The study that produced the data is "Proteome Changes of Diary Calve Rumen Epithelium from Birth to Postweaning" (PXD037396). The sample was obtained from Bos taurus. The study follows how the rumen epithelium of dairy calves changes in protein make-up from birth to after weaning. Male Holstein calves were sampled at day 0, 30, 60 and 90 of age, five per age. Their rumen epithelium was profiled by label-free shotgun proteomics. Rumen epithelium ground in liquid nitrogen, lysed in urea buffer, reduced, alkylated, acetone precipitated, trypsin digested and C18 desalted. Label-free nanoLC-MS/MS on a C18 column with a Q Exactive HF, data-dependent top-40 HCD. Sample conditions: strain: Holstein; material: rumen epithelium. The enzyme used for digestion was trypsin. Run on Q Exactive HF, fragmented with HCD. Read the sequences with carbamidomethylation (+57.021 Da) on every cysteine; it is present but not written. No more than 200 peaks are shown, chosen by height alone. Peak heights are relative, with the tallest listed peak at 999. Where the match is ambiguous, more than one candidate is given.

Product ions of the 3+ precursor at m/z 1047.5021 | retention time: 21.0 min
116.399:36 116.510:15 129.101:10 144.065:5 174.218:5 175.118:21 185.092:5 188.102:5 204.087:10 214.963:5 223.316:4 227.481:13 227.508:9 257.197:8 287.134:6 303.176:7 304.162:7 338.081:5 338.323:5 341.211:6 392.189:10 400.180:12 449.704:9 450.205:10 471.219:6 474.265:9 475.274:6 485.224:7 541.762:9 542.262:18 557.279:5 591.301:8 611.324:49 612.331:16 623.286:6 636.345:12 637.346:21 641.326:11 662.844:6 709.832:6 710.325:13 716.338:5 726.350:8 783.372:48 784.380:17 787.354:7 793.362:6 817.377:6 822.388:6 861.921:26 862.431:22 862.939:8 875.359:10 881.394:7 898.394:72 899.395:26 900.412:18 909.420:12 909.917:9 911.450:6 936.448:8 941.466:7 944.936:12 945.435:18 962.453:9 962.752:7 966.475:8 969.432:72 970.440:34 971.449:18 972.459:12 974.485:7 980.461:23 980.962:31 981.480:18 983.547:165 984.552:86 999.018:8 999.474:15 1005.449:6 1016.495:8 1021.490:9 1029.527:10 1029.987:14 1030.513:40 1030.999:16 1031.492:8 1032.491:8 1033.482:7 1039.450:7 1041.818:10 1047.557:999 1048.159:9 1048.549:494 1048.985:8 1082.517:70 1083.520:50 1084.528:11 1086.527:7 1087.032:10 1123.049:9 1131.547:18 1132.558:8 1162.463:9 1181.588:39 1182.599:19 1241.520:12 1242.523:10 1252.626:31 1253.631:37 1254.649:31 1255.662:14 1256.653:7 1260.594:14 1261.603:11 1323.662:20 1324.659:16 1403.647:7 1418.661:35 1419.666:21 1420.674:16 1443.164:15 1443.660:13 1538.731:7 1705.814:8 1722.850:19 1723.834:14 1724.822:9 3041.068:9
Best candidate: KKPCSDTSQVEGTPSSQAAVLAN[+0.9840]GDHGIER, firm, 99%
Chemical formula: C128H210N40O50S | Calculated mass: 3139.4840 Da | Precursor mass error: +0.1 ppm | Intensity explained: 33% | Bonds covered: 19 of 29 | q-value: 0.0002 | Protein: Microtubule-associated protein 4 (MAP4, P36225) | Protein positions: 64-93 | Neutral mass: 3139.484 Da
Ions assigned: 129.101 -> b2++, 175.118 -> y1, 185.092 -> int(PS), 257.197 -> b2, 287.134 -> y2-NH3, 304.162 -> y2, 392.189 -> y7++, 400.180 -> int(PSSQ), 449.704 -> y8++, 450.205 -> y8++ isotope, 471.219 -> int(PSSQA), 474.265 -> y4, 485.224 -> y9++, 541.762 -> y10++, 557.279 -> b10-H2O++, 591.301 -> y11++, 611.324 -> y5, 612.331 -> y5 isotope, 709.832 -> b13++, 716.338 -> b6, 726.350 -> y6, 783.372 -> y7, 784.380 -> y7 isotope, 793.362 -> b15-NH3++, 817.377 -> b7, 861.921 -> y17++, 898.394 -> y8, 899.395 -> y8 isotope, 900.412 -> b17-H2O++, 909.420 -> b17++, 909.917 -> b17++ isotope, 944.936 -> b18++, 945.435 -> b18++ isotope, 969.432 -> y9, 970.440 -> y9 isotope, 971.449 -> y9 2nd isotope, 972.459 -> y9 3rd isotope, 980.461 -> b19++, 980.962 -> b19++ isotope, 1021.490 -> b20-NH3++, 1029.987 -> b20++, 1041.818 -> p-NH3+++, 1082.517 -> y10, 1083.520 -> y10 isotope, 1084.528 -> y10 2nd isotope, 1086.527 -> b21++, 1087.032 -> b21++ isotope, 1131.547 -> b10, 1132.558 -> b10 isotope, 1181.588 -> y11, 1182.599 -> y11 isotope, 1252.626 -> y12, 1253.631 -> y12 isotope, 1260.594 -> b11, 1261.603 -> b11 isotope, 1323.662 -> y13, 1324.659 -> y13 isotope, 1418.661 -> b13, 1419.666 -> b13 isotope, 1420.674 -> b13 2nd isotope, 1538.731 -> y15, 1705.814 -> y17-NH3, 1722.850 -> y17